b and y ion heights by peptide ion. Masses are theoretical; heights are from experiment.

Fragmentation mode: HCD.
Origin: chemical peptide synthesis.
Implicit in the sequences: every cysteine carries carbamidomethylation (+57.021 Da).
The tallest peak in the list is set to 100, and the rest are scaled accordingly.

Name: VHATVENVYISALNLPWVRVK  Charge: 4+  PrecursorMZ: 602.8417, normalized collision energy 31
147.113 / 27 y1
237.135 / 8 b2
246.181 / 7 y2
308.172 / 9 b3
376.190 / 14 b7^2
392.745 / 15 y6^2
402.282 / 16 y3
409.219 / 17 b4
501.351 / 6 y4
508.288 / 29 b5
562.851 / 17 y9^2
598.369 / 13 y10^2
607.314 / 7 b11^2
637.330 / 30 b6
641.885 / 95 y11^2
687.430 / 7 y5
698.427 / 68 y12^2
751.373 / 100 b7
779.959 / 73 y13^2
784.483 / 95 y6
829.493 / 9 y14^2
850.442 / 53 b8
897.567 / 14 y7
1011.610 / 22 y8
1013.505 / 7 b9
1282.763 / 6 y11

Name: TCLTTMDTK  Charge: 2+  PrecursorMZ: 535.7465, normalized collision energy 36
147.113 / 69 y1
248.160 / 100 y2
262.086 / 85 b2
363.187 / 35 y3
375.170 / 12 b3
476.217 / 5 b4
494.228 / 25 y4
577.265 / 5 b5
595.276 / 32 y5
696.323 / 88 y6
809.407 / 64 y7

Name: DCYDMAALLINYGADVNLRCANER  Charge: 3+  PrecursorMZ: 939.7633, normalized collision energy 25
175.119 / 2 y1
276.065 / 31 b2
439.128 / 8 b3
516.754 / 2 y8^2
554.155 / 20 b4
566.288 / 4 y9^2
623.802 / 2 y10^2
659.320 / 2 y11^2
685.196 / 7 b5
687.831 / 9 y12^2
756.233 / 12 b6
769.362 / 9 y13^2
826.384 / 32 y14^2
882.926 / 60 y15^2
918.457 / 3 y7
939.468 / 100 y16^2
996.010 / 51 y17^2
1031.529 / 65 y18^2
1053.438 / 9 b9
1067.047 / 53 y19^2
1131.569 / 3 y9
1132.567 / 21 y20^2
1190.081 / 24 y21^2
1271.613 / 25 y22^2

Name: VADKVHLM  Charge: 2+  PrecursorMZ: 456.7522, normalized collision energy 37
150.058 / 30 y1
171.113 / 37 b2
263.142 / 23 y2
286.140 / 7 b3
314.186 / 7 y5^2
371.699 / 10 y6^2
400.201 / 100 y3
407.218 / 13 y7^2
414.235 / 24 b4
499.270 / 16 y4
513.303 / 16 b5
627.365 / 19 y5
650.362 / 27 b6
742.392 / 25 y6
813.429 / 30 y7

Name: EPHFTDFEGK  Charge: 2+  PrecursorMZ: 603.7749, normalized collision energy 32
147.113 / 17 y1
204.134 / 75 y2
227.103 / 2 b2
333.177 / 12 y3
364.156 / 13 b6^2
364.162 / 13 b3
480.245 / 29 y4
490.727 / 100 y8^2
502.211 / 2 b8^2
511.230 / 4 b4
539.254 / 17 y9^2
595.272 / 41 y5
696.320 / 44 y6
727.305 / 2 b6
843.388 / 58 y7
874.373 / 4 b7
980.447 / 19 y8
1003.416 / 2 b8
1060.437 / 3 b9
1077.500 / 1 y9

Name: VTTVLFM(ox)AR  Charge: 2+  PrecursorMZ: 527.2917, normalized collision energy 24
175.119 / 1 y1
201.123 / 47 b2
246.156 / 4 y2
302.171 / 8 b3
327.176 / 5 y5^2
376.710 / 3 y6^2
393.191 / 11 y3
401.239 / 11 b4
427.234 / 13 y7^2
477.758 / 8 y8^2
514.324 / 6 b5
540.260 / 66 y4
653.344 / 100 y5
661.392 / 1 b6
752.412 / 36 y6
853.460 / 74 y7
954.508 / 12 y8

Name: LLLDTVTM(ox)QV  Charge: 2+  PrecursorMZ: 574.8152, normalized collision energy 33
118.086 / 17 y1
227.175 / 100 b2
246.145 / 26 y2
340.259 / 8 b3
393.180 / 22 y3
455.286 / 10 b4
494.228 / 20 y4
556.334 / 5 b5
756.450 / 7 b7

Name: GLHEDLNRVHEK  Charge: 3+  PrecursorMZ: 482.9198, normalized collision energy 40
147.113 / 100 y1
171.113 / 32 b2
276.155 / 55 y2
308.172 / 90 b3
391.717 / 6 y6^2
413.214 / 44 y3
437.214 / 19 b4
448.259 / 44 y7^2
468.238 / 57 b8^2
505.773 / 24 y8^2
512.283 / 14 y4
517.773 / 11 b9^2
552.241 / 28 b5
570.294 / 74 y9^2
586.302 / 14 b10^2
638.823 / 57 y10^2
665.325 / 6 b6
668.384 / 10 y5
779.368 / 5 b7
782.427 / 20 y6
895.511 / 23 y7
935.469 / 16 b8
1010.538 / 33 y8
1034.538 / 9 b9
1139.580 / 30 y9

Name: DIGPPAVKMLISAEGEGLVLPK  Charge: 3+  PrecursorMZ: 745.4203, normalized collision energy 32
147.113 / 23 y1
229.118 / 25 b2
244.166 / 100 y2
286.140 / 13 b3
357.250 / 50 y3
383.193 / 9 b4
456.318 / 9 y4
551.282 / 7 b6
626.424 / 25 y6
650.351 / 32 b7
740.397 / 8 b15^2
778.446 / 14 b8
792.955 / 9 y15^2
812.488 / 77 y8
909.486 / 24 b9
926.534 / 21 y18^2
941.530 / 58 y9
975.061 / 12 y19^2
1003.571 / 19 y20^2
1012.567 / 24 y10
1022.570 / 42 b10
1099.599 / 61 y11
1135.654 / 14 b11
1212.683 / 9 y12

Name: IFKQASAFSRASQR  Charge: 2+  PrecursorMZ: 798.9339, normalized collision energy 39
175.119 / 100 y1
261.160 / 11 b2
461.247 / 30 y4
517.313 / 26 b4
588.350 / 7 b5
604.810 / 8 y11^2
668.858 / 47 y12^2
742.392 / 50 y13^2
1009.517 / 15 y9
1080.554 / 17 y10
1136.621 / 8 b10
1208.613 / 14 y11

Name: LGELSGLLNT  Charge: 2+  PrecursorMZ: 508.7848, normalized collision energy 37
120.066 / 45 y1
171.113 / 2 b2
234.108 / 35 y2
300.155 / 33 b3
347.193 / 2 y3
413.239 / 31 b4
500.271 / 14 b5
557.293 / 29 b6
670.377 / 100 b7
783.461 / 25 b8
897.504 / 6 b9

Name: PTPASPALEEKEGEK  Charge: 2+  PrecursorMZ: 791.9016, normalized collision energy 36
147.113 / 11 y1
199.108 / 29 b2
276.155 / 2 y2
333.177 / 15 y3
367.198 / 3 b4
454.230 / 5 b5
462.219 / 13 y4
516.764 / 2 y9^2
565.290 / 38 y10^2
590.314 / 21 y5
608.806 / 30 y11^2
644.325 / 8 y12^2
692.851 / 37 y13^2
719.357 / 24 y6
743.375 / 6 y14^2
848.400 / 28 y7
961.484 / 31 y8
1032.521 / 21 y9
1129.573 / 100 y10
1216.606 / 38 y11
1287.643 / 15 y12
1384.695 / 23 y13

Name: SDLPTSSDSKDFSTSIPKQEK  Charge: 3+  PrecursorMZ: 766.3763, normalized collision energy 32
147.113 / 7 y1
203.066 / 26 b2
276.155 / 3 y2
315.184 / 6 y5^2
316.150 / 13 b3
404.214 / 9 y3
413.203 / 2 b4
465.766 / 2 y8^2
509.282 / 3 y9^2
532.309 / 4 y4
582.817 / 3 y10^2
601.283 / 2 b6
629.362 / 100 y5
640.330 / 2 y11^2
704.378 / 3 y12^2
742.446 / 8 y6
747.894 / 13 y13^2
805.407 / 6 y14^2
829.478 / 11 y7
848.923 / 11 y15^2
892.439 / 33 y16^2
930.525 / 9 y8
942.963 / 31 y17^2
947.457 / 2 b18^2
991.489 / 89 y18^2
1011.487 / 1 b19^2
1017.557 / 11 y9
1048.031 / 4 y19^2
1105.545 / 1 y20^2
1164.626 / 6 y10
1279.653 / 7 y11
1407.748 / 2 y12
1494.780 / 2 y13
1609.807 / 1 y14
1696.839 / 1 y15